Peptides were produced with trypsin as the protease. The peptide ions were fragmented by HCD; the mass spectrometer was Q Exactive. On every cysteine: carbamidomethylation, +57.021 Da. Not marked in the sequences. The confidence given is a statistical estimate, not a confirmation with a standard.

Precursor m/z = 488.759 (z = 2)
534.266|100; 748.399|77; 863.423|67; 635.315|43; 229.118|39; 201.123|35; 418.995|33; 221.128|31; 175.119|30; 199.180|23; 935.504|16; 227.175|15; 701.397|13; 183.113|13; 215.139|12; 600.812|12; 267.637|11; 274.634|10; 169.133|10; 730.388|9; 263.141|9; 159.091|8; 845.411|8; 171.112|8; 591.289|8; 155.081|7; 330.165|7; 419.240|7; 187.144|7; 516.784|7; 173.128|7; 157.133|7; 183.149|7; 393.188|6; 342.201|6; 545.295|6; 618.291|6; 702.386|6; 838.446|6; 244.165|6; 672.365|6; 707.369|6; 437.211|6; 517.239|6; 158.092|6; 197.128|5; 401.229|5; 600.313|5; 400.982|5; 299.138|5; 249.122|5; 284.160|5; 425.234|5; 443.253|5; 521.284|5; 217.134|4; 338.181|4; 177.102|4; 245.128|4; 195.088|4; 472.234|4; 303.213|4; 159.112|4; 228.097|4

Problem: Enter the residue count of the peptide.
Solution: It has 8 residues.

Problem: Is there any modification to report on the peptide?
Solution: No, none.

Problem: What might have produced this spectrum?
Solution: IDLTPFRD, confident

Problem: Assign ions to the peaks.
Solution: 187.144 internal-LT-CO, 197.128 internal-LT-H2O, 201.123 a2, 215.139 internal-LT, 217.134 internal-PF-CO, 229.118 b2, 245.128 internal-PF, 267.637 y4 2+, 330.165 internal-DLT, 342.201 b3, 401.229 internal-PFR, 425.234 b4-H2O, 437.211 y3, 443.253 b4, 517.239 y4-NH3, 534.266 y4, 618.291 y5-NH3, 635.315 y5, 730.388 y6-H2O, 748.399 y6, 845.411 y7-H2O, 863.423 y7